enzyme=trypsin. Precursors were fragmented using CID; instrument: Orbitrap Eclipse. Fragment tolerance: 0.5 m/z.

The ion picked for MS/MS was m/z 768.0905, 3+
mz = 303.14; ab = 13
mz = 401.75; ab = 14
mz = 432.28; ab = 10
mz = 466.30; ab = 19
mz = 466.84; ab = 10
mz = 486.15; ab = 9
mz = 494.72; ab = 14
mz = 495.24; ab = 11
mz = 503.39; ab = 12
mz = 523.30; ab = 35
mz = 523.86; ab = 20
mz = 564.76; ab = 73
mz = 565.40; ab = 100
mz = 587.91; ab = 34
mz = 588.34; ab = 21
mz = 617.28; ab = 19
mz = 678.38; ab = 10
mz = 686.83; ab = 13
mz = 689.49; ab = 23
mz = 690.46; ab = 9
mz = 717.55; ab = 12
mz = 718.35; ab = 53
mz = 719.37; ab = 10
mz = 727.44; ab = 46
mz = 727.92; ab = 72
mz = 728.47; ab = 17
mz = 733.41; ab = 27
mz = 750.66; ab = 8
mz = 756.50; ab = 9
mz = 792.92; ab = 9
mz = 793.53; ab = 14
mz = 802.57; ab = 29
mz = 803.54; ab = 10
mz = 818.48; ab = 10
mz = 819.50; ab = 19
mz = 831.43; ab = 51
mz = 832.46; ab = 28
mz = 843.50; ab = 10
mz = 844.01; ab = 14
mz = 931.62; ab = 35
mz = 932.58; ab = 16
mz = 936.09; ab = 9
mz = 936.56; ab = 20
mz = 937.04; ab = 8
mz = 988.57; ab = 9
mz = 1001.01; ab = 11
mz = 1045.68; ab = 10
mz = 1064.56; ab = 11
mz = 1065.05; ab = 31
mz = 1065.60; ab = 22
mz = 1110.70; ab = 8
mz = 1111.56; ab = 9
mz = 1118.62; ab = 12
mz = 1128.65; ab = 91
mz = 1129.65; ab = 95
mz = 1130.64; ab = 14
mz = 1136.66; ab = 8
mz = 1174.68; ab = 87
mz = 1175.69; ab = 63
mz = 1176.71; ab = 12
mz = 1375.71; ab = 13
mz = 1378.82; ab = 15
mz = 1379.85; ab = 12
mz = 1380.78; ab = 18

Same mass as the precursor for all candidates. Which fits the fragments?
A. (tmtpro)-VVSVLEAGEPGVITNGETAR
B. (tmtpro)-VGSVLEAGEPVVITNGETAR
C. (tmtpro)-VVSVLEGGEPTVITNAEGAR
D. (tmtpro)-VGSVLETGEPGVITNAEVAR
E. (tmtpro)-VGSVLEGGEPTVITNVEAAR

Result: C, (tmtpro)-VVSVLEGGEPTVITNAEGAR. Matched fragment ions of the b and y series: 6 for A, 0 for B, 16 for C, 1 for D and 1 for E.

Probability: 0.99
Assignments:
y3 303.14
y4 432.28
b2 503.39
b8^2 523.30
y11^2 564.76
b9^2 587.91
y6 617.28
b11^2 or y14^2 686.83
b4 689.49
b4 M+1 690.46
y7 718.35
y7 M+1 719.37
b12-H2O^2 727.44
b13^2 792.92
b5 802.57
b5 M+1 803.54
y8 831.43
y8 M+1 832.46
b14^2 843.50
b6 931.62
b6 M+1 932.58
b16^2 936.09
b7 988.57
b8 1045.68
b19^2 1065.05
y11-NH3 1111.56
y11 1128.65
b9 1174.68
b9 M+1 1175.69